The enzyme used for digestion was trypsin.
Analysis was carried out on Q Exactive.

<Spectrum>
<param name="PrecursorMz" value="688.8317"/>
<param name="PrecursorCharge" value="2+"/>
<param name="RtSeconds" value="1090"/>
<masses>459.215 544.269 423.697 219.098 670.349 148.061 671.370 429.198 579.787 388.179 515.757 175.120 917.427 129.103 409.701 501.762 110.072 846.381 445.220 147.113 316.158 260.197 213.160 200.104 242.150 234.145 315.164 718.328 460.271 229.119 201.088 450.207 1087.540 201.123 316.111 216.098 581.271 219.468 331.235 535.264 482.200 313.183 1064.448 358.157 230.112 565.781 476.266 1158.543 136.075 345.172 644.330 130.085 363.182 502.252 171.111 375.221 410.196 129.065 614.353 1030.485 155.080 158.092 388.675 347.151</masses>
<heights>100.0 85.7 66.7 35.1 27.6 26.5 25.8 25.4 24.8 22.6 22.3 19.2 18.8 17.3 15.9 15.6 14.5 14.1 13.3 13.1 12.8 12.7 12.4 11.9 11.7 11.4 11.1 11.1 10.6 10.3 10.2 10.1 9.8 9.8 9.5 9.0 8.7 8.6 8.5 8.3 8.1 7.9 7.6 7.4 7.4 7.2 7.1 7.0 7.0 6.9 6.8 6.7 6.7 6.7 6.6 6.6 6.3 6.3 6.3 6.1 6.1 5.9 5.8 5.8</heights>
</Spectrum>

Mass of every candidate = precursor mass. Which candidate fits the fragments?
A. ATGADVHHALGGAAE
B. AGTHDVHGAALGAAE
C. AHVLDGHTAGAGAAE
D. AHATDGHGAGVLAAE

B, namely AGTHDVHGAALGAAE.

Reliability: secure, 99%
Assigned peaks:
110.072 imm(H)
129.065 b2
148.061 y1
171.111 LG internal
200.104 GAA internal
201.088 y2-H2O
219.098 y2
230.112 b3
242.150 ALG internal
388.179 b8(2+)
423.697 b9(2+)
450.207 b10-H2O(2+)
459.215 b10(2+)
482.200 b5
515.757 b11(2+)
535.264 b12-H2O(2+)
544.269 b12(2+)
579.787 b13(2+)
581.271 b6
718.328 b7
846.381 b9
917.427 b10